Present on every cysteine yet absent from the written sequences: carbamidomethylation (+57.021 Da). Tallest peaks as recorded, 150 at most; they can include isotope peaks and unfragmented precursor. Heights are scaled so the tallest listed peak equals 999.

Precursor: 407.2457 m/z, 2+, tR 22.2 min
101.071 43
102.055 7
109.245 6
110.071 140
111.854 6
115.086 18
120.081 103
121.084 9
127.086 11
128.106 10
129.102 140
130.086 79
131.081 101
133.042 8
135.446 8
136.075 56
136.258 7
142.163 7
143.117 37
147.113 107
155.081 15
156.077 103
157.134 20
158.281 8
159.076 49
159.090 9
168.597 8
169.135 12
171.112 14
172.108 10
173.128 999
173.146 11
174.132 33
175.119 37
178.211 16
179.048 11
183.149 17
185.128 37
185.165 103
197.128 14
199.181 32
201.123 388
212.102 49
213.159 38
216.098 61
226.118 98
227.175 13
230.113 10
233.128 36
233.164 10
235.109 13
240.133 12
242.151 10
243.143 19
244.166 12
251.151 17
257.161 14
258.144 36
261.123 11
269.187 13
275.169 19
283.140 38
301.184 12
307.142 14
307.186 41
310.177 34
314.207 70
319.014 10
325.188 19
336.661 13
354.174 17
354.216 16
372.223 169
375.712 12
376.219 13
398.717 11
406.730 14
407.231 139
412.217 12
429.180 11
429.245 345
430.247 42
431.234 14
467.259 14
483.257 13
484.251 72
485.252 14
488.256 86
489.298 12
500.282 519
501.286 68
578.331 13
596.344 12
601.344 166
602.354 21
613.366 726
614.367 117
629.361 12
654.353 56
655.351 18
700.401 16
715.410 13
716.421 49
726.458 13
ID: SLLAGPQK
Reliability: 0.99
Modifications: none
Formula: C36H64N10O11
Calculated monoisotopic mass: 812.4756 Da
Mass error: +1.5 ppm
Intensity explained: 67%
Cleavages seen: 6 of 7
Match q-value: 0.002
Explained peaks:
147.113 → y(1)
275.169 → y(2)
372.223 → y(3)
429.245 → y(4)
500.282 → y(5)
613.366 → y(6)
307.186 → y(6)(2+)
201.123 → b(2)
314.207 → b(3)
129.102 → y(1)-H2O
130.086 → y(1)-NH3
257.161 → y(2)-H2O
258.144 → y(2)-NH3
354.216 → y(3)-H2O
412.217 → y(4)-NH3
483.257 → y(5)-NH3
596.344 → y(6)-NH3
173.128 → a(2)
127.086 → int(GP-CO)
155.081 → int(GP)
157.134 → int(LA-CO)
185.128 → int(LA)
199.181 → int(LL-CO)
226.118 → int(PQ)
227.175 → int(LL)
242.151 → int(LAG)
283.140 → int(GPQ)
354.174 → int(AGPQ)
101.071 → imm. Q
174.132 → a(2) 13C
430.247 → y(4) 13C
501.286 → y(5) 13C
614.367 → y(6) 13C

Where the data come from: Recorded for this sample: run type: standard; material: synthetic tryptic peptide pool. Measured on Orbitrap Fusion ETD (HCD). These are synthetic peptides, not a digest.